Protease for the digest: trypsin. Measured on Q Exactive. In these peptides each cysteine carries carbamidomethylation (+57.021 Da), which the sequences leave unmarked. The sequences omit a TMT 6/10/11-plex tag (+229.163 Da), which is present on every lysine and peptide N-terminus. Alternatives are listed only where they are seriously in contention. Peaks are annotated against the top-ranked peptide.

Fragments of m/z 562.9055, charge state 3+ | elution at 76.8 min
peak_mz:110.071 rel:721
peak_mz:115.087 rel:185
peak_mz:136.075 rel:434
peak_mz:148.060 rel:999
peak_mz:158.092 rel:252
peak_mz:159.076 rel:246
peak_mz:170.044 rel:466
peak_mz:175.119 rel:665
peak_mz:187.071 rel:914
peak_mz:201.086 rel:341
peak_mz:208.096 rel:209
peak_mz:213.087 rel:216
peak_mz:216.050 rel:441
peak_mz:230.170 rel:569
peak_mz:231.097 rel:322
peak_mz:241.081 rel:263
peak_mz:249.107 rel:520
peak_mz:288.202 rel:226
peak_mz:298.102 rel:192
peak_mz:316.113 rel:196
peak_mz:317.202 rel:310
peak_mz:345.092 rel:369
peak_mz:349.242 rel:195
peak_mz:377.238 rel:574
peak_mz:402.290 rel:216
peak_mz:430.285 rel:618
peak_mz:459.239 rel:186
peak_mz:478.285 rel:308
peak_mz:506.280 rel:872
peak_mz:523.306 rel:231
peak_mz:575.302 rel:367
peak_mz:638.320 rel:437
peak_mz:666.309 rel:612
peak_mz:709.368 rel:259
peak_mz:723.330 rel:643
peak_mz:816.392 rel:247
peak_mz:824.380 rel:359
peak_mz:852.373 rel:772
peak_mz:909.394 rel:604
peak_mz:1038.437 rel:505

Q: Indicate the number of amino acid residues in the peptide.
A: Number of residues: 13.

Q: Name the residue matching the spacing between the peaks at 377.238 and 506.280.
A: Spacing 129.042 -> glutamate (E), residue mass 129.043.

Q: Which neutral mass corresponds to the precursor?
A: A neutral mass of 1685.695 Da follows from (m/z − 1.00728) × 3.

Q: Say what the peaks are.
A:
m/z 148.060: y1 +E
m/z 249.107: y2 +T
m/z 377.238: b1 +F
m/z 506.280: b2 +E
m/z 666.309: b3 +C
m/z 723.330: b4 +G
m/z 852.373: b5 +E
m/z 909.394: b6 +G
m/z 1038.437: b7 +E
m/z 231.097: y2-18
m/z 349.242: a1
m/z 478.285: a2
m/z 638.320: a3
m/z 824.380: a5
m/z 159.076: int GE-28
m/z 187.071: int GE
m/z 201.086: int EA
m/z 298.102: int EGE-18
m/z 316.113: int EGE
m/z 230.170: intact tag

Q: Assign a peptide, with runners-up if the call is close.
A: FECGEGEEAAETE
P(correct): 0.99

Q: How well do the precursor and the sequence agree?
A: Compared with the calculated m/z (562.9049), the error amounts to +1.0 ppm.

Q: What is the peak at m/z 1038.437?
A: Assignment for m/z 1038.437: b7, i.e. the first 7 residues (FECGEGE), charge 1+.

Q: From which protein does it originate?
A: Elongation factor Ts, mitochondrial (TSFM, P43897), residues 313 to 325.

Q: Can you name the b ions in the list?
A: b1, b2, b3, b4, b5, b6 and b7.